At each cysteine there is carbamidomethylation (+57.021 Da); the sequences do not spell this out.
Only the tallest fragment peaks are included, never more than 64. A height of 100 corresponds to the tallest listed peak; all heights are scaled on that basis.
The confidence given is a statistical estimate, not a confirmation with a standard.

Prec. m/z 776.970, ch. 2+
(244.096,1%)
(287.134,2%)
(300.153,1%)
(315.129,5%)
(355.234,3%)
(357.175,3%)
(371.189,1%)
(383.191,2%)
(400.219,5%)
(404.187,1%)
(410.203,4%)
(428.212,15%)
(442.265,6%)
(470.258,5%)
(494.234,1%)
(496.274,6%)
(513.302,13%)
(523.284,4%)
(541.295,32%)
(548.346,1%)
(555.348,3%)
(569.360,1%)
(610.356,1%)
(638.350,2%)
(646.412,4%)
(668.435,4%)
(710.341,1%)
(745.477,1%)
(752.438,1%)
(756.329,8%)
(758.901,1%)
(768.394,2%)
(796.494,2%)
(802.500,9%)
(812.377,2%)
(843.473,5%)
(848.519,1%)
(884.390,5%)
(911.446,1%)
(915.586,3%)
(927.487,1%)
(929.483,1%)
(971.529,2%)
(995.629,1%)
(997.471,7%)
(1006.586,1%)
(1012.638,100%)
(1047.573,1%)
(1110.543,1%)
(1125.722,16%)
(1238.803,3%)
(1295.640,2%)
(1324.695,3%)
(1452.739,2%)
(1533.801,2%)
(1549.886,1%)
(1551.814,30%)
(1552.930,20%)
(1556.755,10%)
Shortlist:
* ADGALLPIGVVK[hydroxyisobutyryl]SVK	0.85
PTMs: hydroxyisobutyrylation on K12; Molecular formula: C71H125N17O21; Explained intensity: 65%; From protein: Intercellular adhesion molecule 1 (Icam1, P13597); Species: Mus musculus
Fragment assignments: y5 at 646.412, y6 at 745.477, y7 at 802.500, y8 at 915.586, y9 at 1012.638, y10 at 1125.722, y11 at 1238.803, b4 at 315.129, b5 at 428.212, b6 at 541.295, b7 at 638.350, b11 at 1006.586, b5-H2O at 410.203, b6-H2O at 523.284, a4 at 287.134, a5 at 400.219, a6 at 513.302, a7 at 610.356, precursor at 1552.930, GALL internal at 355.234, DGAL internal at 357.175

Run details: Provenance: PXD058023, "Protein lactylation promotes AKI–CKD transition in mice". Source species: Mus musculus. Proteolysis: trypsin. For these measurements the instrument was timsTOF Pro. Where isotope peaks gave a fragment's charge, it was converted to its singly charged m/z.